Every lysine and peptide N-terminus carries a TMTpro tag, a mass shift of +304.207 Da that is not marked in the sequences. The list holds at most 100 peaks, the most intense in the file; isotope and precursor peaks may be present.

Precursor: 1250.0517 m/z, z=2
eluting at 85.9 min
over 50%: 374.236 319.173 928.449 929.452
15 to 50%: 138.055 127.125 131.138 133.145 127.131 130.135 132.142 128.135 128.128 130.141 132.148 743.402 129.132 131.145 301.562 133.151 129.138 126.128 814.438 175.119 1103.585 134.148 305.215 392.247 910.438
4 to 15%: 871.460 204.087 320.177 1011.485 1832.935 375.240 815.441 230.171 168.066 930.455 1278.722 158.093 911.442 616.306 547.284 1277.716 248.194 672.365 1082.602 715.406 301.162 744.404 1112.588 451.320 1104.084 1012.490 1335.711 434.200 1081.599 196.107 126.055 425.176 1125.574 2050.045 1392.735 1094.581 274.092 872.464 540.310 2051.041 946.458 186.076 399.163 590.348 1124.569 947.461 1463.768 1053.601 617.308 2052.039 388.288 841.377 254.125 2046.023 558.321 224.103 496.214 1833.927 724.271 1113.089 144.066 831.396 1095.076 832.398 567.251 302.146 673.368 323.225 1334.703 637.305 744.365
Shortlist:
1. S[+79.9663]PSGGAAGPLLT[+79.9663]PSQS[+79.9663]LDGSR (tentative)
2. SPS[+79.9663]GGAAGPLLT[+79.9663]PSQS[+79.9663]LDGSR (tentative)
The doubt is over which residue is modified.
Protein: BTB/POZ domain-containing protein KCTD12 (Kctd12, Q6WVG3) | Species: Mus musculus | Precursor neutral mass: 2498.089 Da
Annotated peaks for the leading candidate: 126.128 (tag reporter), 127.125 (tag reporter), 127.131 (tag reporter), 128.128 (tag reporter), 128.135 (tag reporter), 129.132 (tag reporter), 129.138 (tag reporter), 130.135 (tag reporter), 130.141 (tag reporter), 131.138 (tag reporter), 131.145 (tag reporter), 132.142 (tag reporter), 132.148 (tag reporter), 133.145 (tag reporter), 133.151 (tag reporter), 134.148 (tag reporter), 158.093 (y1-NH3), 175.119 (y1), 301.162 (y3-H2O), 302.146 (y3-NH3), 305.215 (intact tag), 319.173 (y3), 320.177 (y3 isotope), 434.200 (y4), 547.284 (y5), 558.321 (b3-H3PO4), 616.306 (y6-H3PO4), 617.308 (y6-H3PO4 isotope), 672.365 (b5-H3PO4), 673.368 (b5-H3PO4 isotope), 743.402 (b6-H3PO4), 744.365 (y7-H3PO4), 744.404 (b6-H3PO4 isotope), 814.438 (b7-H3PO4), 815.441 (b7-H3PO4 isotope), 831.396 (y8-H3PO4), 832.398 (y8-H3PO4 isotope), 841.377 (b6), 871.460 (b8-H3PO4), 872.464 (b8-H3PO4 isotope), 928.449 (y9-H3PO4), 929.452 (y9-H3PO4 isotope), 930.455 (y9-H3PO4 2nd isotope), 1081.599 (b10-H3PO4), 1082.602 (b10-H3PO4 isotope)

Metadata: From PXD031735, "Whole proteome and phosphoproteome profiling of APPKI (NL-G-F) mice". Organism of origin: Mus musculus. Experimental condition: material: brain. Proteolysis: trypsin. Acquisition details: instrument Q Exactive HF, fragmentation HCD.